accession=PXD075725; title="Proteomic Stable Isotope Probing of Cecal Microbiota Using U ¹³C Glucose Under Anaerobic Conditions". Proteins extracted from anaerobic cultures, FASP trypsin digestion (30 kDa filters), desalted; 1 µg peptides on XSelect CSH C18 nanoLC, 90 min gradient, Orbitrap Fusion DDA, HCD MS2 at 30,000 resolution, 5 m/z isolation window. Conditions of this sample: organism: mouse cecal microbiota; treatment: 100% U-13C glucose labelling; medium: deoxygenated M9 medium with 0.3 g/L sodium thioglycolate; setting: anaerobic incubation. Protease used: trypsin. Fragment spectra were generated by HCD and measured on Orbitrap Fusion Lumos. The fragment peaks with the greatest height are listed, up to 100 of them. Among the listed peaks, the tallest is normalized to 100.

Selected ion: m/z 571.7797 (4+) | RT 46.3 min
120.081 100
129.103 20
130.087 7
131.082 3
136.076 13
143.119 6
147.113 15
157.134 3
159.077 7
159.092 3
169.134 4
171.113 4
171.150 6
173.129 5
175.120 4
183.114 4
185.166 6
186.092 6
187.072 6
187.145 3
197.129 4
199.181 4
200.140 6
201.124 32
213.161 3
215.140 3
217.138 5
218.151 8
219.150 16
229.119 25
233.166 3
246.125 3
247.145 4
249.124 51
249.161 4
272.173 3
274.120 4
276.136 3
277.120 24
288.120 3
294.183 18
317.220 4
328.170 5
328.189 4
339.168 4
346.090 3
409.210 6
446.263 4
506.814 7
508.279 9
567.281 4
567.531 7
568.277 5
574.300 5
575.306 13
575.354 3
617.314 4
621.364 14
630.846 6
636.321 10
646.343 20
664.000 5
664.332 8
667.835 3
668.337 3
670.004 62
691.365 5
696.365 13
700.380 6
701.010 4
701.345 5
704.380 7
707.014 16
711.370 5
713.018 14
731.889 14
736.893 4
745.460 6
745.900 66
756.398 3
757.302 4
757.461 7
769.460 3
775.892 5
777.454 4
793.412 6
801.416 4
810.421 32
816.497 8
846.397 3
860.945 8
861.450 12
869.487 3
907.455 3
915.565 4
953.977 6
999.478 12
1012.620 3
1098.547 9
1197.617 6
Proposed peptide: FETGEGLEKKEENFAEEVAK, probability 0.99
Molecular formula: C100H154N24O37
Mass error: -0.4 ppm
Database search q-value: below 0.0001
Neutral mass: 2283.090 Da
Order not shown by the fragments: G6-L7, K9-E12
Peak assignments:
- y1, 147.113
- y2, 218.151
- y3, 317.220
- y4, 446.263
- y5, 575.306
- y6, 646.343
- y7, 793.412
- y8, 907.455
- y12(2+), 711.370
- y13(2+), 775.892
- y15(2+), 860.945
- y15(3+), 574.300
- y16(3+), 617.314
- y17(2+), 953.977
- y17(3+), 636.321
- y18(3+), 670.004
- y19(3+), 713.018
- b2, 277.120
- y1-18, 129.103
- y1-17, 130.087
- y2-18, 200.140
- y2-17, 201.124
- b15-18(2+), 846.397
- a2, 249.124
- precursor-18(4+), 567.281
- precursor-17(4+), 567.531
- internal TG-28, 131.082
- internal GL-28, 143.119
- internal TG, 159.077
- internal GL, 171.113
- internal GE, 187.072
- internal EV, 229.119
- internal ETG, 288.120
- immonium F, 120.081
- y15(2+) M+1, 861.450